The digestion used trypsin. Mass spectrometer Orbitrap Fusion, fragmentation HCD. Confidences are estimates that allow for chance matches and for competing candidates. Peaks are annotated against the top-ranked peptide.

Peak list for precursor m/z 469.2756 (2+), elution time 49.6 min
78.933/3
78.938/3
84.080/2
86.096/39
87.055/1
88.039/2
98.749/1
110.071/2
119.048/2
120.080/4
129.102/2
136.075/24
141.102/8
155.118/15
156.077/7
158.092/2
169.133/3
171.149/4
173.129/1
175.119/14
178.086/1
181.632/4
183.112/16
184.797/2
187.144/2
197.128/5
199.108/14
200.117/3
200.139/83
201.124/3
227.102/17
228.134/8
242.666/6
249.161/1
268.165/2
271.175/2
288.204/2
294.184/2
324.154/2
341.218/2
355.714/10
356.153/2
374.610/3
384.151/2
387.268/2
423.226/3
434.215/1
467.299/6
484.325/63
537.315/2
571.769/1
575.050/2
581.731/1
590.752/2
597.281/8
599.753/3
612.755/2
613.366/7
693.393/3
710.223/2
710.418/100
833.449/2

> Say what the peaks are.
175.119 is y1, 288.204 is y2, 387.268 is y3, 484.325 is y4, 242.666 is y4++, 613.366 is y5, 710.418 is y6, 355.714 is y6++, 228.134 is b2, 158.092 is y1-NH3, 271.175 is y2-NH3, 467.299 is y4-NH3, 693.393 is y6-NH3, 87.055 is a1, 200.139 is a2, 169.133 is internal PV-CO, 197.128 is internal PV, 199.108 is internal PE-CO, 227.102 is internal PE, 324.154 is internal PEP, 423.226 is internal PEPV, 86.096 is immonium L/I

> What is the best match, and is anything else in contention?
NIPEPVIR
Reliability: secure